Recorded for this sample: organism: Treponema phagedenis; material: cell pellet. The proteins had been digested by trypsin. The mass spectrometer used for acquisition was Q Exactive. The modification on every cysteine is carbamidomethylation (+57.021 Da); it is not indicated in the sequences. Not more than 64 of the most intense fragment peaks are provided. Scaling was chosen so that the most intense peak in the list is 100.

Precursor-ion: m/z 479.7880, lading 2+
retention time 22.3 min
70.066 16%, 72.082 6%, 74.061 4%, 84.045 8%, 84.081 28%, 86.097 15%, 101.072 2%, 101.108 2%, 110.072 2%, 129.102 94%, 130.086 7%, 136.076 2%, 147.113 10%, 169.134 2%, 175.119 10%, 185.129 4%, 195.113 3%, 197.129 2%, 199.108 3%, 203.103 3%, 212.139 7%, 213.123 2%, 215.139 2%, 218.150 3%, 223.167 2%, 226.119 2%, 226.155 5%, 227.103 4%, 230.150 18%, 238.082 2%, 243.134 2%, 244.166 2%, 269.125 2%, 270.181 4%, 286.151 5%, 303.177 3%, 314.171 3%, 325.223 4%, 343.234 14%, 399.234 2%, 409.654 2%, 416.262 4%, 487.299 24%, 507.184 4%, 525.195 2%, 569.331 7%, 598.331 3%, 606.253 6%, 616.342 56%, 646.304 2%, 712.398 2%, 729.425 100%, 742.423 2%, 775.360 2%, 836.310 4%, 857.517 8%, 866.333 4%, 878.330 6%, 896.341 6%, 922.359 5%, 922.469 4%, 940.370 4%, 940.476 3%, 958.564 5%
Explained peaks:
ion	m/z
y6	729.425
y5	616.342
K-NH3 immonium	84.081
y4	487.299
b2	230.150
L/I immonium	86.097
b3	343.234
y1	175.119
E-H2O immonium	84.045
y7	857.517
b2-H2O	212.139
parent	958.564
y2-NH3	286.151
b3-H2O	325.223
y3	416.262
internal AL	185.129
a1	74.061
internal IEA	314.171
y5-H2O	598.331
y2	303.177
internal IE	243.134
K immonium	101.108
Q immonium	101.072
b2-NH3	213.123
y3-NH3	399.234
internal IE-CO	215.139
y6-NH3	712.398
First choice: TKIEALQR - 99%
Elemental formula: C41H75N13O13
Calculated mass: 957.5607 Da
Precursor error: +0.7 ppm
Intensity explained: 59%
Bond coverage: 7 of 7
Protein match: Band 7 domain-containing protein (FUT82_07710, A0A0B7H018)